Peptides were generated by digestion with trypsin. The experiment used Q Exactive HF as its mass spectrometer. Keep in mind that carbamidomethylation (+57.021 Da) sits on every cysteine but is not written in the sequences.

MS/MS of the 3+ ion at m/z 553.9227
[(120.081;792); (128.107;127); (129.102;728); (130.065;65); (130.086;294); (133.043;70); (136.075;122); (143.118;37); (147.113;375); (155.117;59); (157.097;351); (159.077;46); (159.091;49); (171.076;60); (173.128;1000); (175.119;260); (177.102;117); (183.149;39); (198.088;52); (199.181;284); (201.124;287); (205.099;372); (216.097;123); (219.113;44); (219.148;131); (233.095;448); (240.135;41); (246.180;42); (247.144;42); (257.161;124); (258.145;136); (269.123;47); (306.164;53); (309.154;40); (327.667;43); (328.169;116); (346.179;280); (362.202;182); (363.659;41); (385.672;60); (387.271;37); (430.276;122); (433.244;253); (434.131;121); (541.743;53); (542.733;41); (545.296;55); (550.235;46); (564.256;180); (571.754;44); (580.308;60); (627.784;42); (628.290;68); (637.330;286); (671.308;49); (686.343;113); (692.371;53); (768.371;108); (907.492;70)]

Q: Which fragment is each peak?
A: 147.113 is y1 +K | 362.202 is y3 +SQ | 433.244 is y4 +A | 580.308 is y5 +F | 637.330 is y6 +G | 768.371 is y7 +M | 233.095 is b2 +TM | 346.179 is b3 +L | 129.102 is y1-H2O | 130.086 is y1-NH3 | 257.161 is y2-H2O | 258.145 is y2-NH3 | 328.169 is b3-H2O | 205.099 is a2 | 434.131 is int(CTGD) | 120.081 is imm. F | 133.043 is imm. C(cam)

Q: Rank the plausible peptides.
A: TMLLCTGDMGFASQK (near certain, 99%)

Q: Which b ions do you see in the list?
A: b2 and b3.

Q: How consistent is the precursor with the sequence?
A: Computed m/z 553.9228, giving -0.2 ppm error.

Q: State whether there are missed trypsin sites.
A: Zero.